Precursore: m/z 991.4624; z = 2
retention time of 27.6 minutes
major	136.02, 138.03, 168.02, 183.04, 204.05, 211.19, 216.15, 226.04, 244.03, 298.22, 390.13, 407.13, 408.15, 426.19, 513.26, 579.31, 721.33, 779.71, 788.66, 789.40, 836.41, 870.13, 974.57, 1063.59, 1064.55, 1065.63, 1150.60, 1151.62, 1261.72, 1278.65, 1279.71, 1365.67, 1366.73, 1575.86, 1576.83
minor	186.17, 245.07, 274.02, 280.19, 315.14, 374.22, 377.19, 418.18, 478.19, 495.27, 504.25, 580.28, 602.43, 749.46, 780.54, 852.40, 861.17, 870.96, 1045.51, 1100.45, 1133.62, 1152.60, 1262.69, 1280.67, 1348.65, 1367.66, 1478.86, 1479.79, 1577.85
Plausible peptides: {"NEYPLSQSPNCGITTTEK": "confident, 99%"}
PTMs: none | Precursor mass error: +0.2 ppm | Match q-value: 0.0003 | Protein match: Titin (Ttn, A2ASS6) | Protein's organism: Mus musculus | Stretches of unproven order: N1-E2, P9-N10, G12-I13, T16-K18
Fragment matches: immonium Y at 136.02 | a2 at 216.15 | b2-H2O at 226.04 | b2 at 244.03 | y3 at 377.19 | b3-NH3 at 390.13 | b3 at 407.13 | b3 isotope at 408.15 | y4 at 478.19 | b4 at 504.25 | y5 at 579.31 | y5 isotope at 580.28 | y7 at 749.46 | y15(2+) at 788.66 | y8 at 852.40 | y16(2+) at 870.13 | y10-H2O at 1045.51 | y10 at 1063.59 | y10 isotope at 1064.55 | y11-NH3 at 1133.62 | y11 at 1150.60 | y11 isotope at 1151.62 | y12 at 1278.65 | y12 isotope at 1279.71 | y13-NH3 at 1348.65 | y13 at 1365.67 | y13 isotope at 1366.73 | y14 at 1478.86 | y14 isotope at 1479.79 | y15 at 1575.86 | y15 isotope at 1576.83

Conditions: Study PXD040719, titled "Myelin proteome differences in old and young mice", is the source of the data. Origin (species): Mus musculus. Sample details: strain: C57BL/6J; material: sciatic nerve myelin fraction (pooled nerves); extract: myelin isolated by sucrose gradient ultracentrifugation. Proteins were digested with trypsin. The instrument was Orbitrap Fusion Lumos, and the fragmentation method was HCD. MS2 resolution: low (0.5 m/z tolerance).